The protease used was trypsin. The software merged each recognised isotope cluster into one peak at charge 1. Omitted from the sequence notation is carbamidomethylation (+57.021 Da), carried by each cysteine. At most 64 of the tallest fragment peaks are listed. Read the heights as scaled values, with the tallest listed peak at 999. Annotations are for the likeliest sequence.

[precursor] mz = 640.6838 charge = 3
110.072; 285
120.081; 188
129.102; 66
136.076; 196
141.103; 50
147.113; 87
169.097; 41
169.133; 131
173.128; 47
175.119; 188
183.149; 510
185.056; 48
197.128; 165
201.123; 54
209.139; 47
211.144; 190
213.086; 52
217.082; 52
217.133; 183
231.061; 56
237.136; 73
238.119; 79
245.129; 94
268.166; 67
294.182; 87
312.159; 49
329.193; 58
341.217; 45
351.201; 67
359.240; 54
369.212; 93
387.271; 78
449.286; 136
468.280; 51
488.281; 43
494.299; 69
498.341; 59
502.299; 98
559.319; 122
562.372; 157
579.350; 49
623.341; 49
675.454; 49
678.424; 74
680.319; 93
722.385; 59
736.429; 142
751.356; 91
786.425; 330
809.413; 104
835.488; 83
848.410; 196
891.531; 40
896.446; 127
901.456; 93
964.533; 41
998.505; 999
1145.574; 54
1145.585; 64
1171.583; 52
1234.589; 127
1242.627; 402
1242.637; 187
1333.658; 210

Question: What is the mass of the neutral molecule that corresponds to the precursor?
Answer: In daltons, 1919.030, from (m/z − 1.00728) × 3.

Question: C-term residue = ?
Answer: Arginine, symbol R.

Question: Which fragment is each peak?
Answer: 175.119 [y1] | 387.271 [y3] | 502.299 [y4] | 786.425 [y6] | 901.456 [y7] | 998.505 [y8] | 1145.574 [y9] | 1242.627 [y10] | 197.128 [b2] | 468.280 [b5] | 678.424 [b7] | 169.133 [a2] | 268.166 [int PIG] | 369.212 [int PIGT] | 579.350 [int PIGTPL] | 110.072 [immonium H] | 120.081 [immonium F]

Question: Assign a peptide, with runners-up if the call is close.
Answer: VPIGTPLPFPDFHDVLR, high, 85% / VPIGTPLPFPDFHDVIR, very low, 15%
These differ only by I and L, which have the same mass.

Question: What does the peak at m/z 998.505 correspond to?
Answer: Assignment for m/z 998.505: y8, i.e. the last 8 residues (PDFHDVLR), charge 1+.

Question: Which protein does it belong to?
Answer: Daxx-like protein (LOC118262969, A0A9R0CVK3, Spodoptera frugiperda), residues 621 to 637; it is shared, with other genes numbering 2.

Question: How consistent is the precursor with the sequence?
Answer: Error -0.5 ppm vs. calculated m/z 640.6841.

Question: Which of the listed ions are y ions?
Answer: y1, y3, y4, y6, y7, y8, y9 and y10.